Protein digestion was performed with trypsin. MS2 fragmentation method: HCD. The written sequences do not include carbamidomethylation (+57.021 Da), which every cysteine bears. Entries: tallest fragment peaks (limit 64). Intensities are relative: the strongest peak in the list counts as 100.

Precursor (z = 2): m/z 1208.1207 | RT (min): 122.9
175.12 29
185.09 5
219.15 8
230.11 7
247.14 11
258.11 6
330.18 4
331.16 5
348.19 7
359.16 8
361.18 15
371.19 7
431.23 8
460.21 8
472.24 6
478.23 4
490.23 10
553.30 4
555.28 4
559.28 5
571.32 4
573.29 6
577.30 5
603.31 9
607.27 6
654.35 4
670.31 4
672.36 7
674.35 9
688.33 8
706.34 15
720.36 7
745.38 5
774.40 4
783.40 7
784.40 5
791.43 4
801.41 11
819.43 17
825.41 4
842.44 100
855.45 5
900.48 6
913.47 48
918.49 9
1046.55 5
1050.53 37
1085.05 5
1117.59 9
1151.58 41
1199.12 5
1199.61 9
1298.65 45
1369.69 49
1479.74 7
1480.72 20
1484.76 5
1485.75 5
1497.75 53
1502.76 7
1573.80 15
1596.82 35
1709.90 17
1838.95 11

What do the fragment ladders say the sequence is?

A precursor at m/z 1208.1207 with charge 2+ means a neutral mass of 2414.227 Da.

y-ion ladder, read starting at the C-terminus, from H2O plus a proton (19.018):
y1 175.12: +156.10 = R
y? 361.18: +186.06 = perhaps W, or A + D, or E + G (order unknown)
y? 490.23: +129.05 = E
y? 603.31: +113.08 = L/I
y? 674.35: +71.04 = A
y? 745.38: +71.03 = A
y? 842.44: +97.06 = P
y? 913.47: +71.03 = A
y? 1050.53: +137.06 = H
y? 1151.58: +101.05 = T
y? 1298.65: +147.07 = F
y? 1369.69: +71.04 = A
y? 1497.75: +128.06 = Q
y? 1596.82: +99.07 = V
y? 1709.90: +113.08 = L/I
y? 1838.95: +129.05 = E
What remains between the final y ion and the whole peptide (MH+)? 576.28 = residues not identified by this step

The b-ion series, read from the N-terminus, with a start of 1.007 (one proton):
b2 247.14: +246.13 = perhaps F + V (order unknown)
b3 348.19: +101.05 = T
b5 577.30: +229.11 = perhaps Q + T (order unknown)
b6 706.34: +129.04 = E
b7 819.43: +113.09 = L/I
b8 918.49: +99.06 = V
b9 1046.55: +128.06 = Q
b10 1117.59: +71.04 = A
b? 1502.76: +385.17 = residues not identified by this step
b? 1573.80: +71.04 = A

Together the steps give <246.13>T<229.11>ELVQAFTHAPAALE<186.06>R, with each open stretch written as its mass. Mass does not tell L from I, so L stands for either.

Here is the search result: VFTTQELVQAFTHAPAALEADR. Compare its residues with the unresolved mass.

VF accounts for the 246.13 gap (calc. 246.137).
TQ accounts for the 229.11 gap (calc. 229.106).
AD accounts for the 186.06 gap (calc. 186.064).
Its calculated mass is 2414.223 Da, and the precursor gives 2414.227.

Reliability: 99%
Ions assigned: 175.12 y1, 219.15 a2, 230.11 int TQ, 247.14 b2, 258.11 int QE, 330.18 b3-H2O, 331.16 int TTQ, 348.19 b3, 359.16 int TQE, 361.18 y3, 371.19 int QEL, 431.23 b4-H2O, 460.21 int TTQE, 472.24 int TQEL, 478.23 int FTTQ, 490.23 y4, 553.30 int PAALEA, 559.28 b5-H2O, 577.30 b5, 603.31 y5, 674.35 y6, 688.33 b6-H2O, 706.34 b6, 745.38 y7, 791.43 a7, 801.41 b7-H2O, 819.43 b7, 825.41 y8-NH3, 842.44 y8, 855.45 y16++, 900.48 b8-H2O, 913.47 y9, 918.49 b8, 1046.55 b9, 1050.53 y10, 1085.05 y20++, 1117.59 b10, 1151.58 y11, 1199.12 p-H2O++, 1199.61 p-NH3++, 1298.65 y12, 1369.69 y13, 1479.74 y14-H2O, 1480.72 y14-NH3, 1484.76 b13-H2O, 1485.75 b13-NH3, 1497.75 y14, 1502.76 b13, 1573.80 b14, 1596.82 y15, 1709.90 y16, 1838.95 y17